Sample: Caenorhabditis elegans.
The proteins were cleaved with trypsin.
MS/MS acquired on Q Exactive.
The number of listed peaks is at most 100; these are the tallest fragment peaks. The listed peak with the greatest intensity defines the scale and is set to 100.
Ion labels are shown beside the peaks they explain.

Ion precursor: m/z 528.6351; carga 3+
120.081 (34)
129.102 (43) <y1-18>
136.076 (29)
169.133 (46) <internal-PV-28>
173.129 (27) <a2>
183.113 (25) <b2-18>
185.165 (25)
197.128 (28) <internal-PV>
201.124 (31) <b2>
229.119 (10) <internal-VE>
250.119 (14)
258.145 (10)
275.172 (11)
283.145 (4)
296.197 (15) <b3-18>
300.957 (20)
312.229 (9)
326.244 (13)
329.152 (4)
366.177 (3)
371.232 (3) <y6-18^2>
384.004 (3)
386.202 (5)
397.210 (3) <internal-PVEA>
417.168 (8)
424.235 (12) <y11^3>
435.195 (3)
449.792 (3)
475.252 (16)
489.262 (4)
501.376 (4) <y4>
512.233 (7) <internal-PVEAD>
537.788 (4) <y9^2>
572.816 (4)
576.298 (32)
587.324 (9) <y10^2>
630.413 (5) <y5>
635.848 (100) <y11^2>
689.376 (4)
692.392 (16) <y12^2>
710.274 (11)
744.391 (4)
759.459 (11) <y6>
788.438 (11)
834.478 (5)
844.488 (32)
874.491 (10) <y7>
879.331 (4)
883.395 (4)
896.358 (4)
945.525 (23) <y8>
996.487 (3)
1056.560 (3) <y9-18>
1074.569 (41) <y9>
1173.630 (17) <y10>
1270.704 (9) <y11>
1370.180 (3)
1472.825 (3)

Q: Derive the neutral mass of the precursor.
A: Evaluating 3 × (m/z − 1.00728) gives 1582.883 Da.

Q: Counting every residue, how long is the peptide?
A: Residues: 14.

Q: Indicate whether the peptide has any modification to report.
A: No modification to report.

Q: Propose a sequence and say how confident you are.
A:
1. VTLPVEADEELLKK (very high, 99%)
Probable co-eluting peptide: DNDLHDWLTAEQK/3 at m/z 528.91, with y2 275.17, y4 475.25, y5 576.30, b6 710.27, b7 896.36